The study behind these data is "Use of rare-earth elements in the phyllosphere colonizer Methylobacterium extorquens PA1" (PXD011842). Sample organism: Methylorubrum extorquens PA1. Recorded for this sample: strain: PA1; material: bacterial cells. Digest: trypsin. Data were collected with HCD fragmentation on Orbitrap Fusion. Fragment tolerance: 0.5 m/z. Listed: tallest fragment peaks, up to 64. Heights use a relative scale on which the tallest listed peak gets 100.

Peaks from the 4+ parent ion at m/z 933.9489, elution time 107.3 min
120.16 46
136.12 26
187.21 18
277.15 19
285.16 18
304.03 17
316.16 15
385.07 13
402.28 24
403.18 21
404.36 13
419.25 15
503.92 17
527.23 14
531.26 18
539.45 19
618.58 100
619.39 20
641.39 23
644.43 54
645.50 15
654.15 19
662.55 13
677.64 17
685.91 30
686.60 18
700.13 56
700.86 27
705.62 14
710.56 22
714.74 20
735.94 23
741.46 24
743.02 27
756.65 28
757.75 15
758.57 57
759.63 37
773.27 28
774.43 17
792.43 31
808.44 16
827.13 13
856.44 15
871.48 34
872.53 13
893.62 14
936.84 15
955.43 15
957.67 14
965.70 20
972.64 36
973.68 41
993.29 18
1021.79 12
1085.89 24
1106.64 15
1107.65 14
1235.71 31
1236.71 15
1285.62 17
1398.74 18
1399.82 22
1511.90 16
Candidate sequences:
  LGEADEIAHAVEYLASDEAGFVN[Deamidated]GSTLTINGGQHFV: 60%
  LGEADEIAHAVEYLASDEAGFVNGSTLTIN[Deamidated]GGQHFV: 25%
  something unlisted: 15%
The doubt is over which residue is modified.
Peak assignments, taking the likeliest candidate: y3 at 402.28 | y6 at 644.43 | y7 at 758.57 | y8 at 871.48 | y9 at 972.64 | y15++ at 773.27 | b11 at 1106.64 | b12 at 1235.71 | b12++ at 618.58 | b13 at 1398.74 | b13++ at 700.13 | b14 at 1511.90 | b14++ at 756.65 | b18++ at 957.67 | b19++ at 993.29 | b20++ at 1021.79 | y7-NH3 at 741.46 | F immonium at 120.16 | Y immonium at 136.12 | y6 M+1 at 645.50 | y8 M+1 at 872.53 | b12 M+1 at 1236.71